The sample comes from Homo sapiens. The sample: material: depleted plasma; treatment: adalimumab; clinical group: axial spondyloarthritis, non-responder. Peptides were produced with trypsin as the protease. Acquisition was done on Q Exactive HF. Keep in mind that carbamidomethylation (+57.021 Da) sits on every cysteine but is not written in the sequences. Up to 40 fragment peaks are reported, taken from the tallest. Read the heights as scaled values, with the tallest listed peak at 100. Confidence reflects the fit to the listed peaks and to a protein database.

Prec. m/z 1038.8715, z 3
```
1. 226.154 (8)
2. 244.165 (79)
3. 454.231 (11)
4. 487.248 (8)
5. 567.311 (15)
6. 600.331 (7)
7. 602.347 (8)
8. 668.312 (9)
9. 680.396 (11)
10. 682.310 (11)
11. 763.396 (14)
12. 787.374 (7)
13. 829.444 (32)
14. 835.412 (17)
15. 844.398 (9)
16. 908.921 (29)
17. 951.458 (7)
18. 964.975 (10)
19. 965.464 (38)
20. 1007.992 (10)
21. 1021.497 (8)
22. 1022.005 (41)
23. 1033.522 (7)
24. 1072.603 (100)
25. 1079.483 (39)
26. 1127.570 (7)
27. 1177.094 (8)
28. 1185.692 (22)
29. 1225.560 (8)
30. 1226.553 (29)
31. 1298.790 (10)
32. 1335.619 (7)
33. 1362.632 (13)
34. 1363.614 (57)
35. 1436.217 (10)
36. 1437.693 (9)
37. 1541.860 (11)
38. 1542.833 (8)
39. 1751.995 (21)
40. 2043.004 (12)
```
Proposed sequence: FRVVSMDEN(+0.98)FHPLNELIPLVYIQDPK [high, 98%]
Molecular formula: C144H220N34O41S; Calculated monoisotopic mass: 3113.5896 Da; Share of listed intensity explained: 80%; Bonds covered: 13 of 25; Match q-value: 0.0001
Peak identities: 1072.60 (y9), 244.17 (y2), 1363.61 (b11), 1022.01 (b17++), 1079.48 (b9), 965.46 (b16++), 1226.55 (b10), 908.92 (b15++), 1185.69 (y10), 1752.00 (y15), 835.41 (b7), 567.31 (internal PLNEL), 763.40 (y6), 2043.00 (b17), 682.31 (b11++), 454.23 (internal PLNE), 1541.86 (y13), 680.40 (internal PLNELI), 1436.22 (b24++), 844.40 (b14++), 487.25 (y4), 226.15 (y2-H2O), 787.37 (b13++), 1335.62 (a11), 600.33 (y5)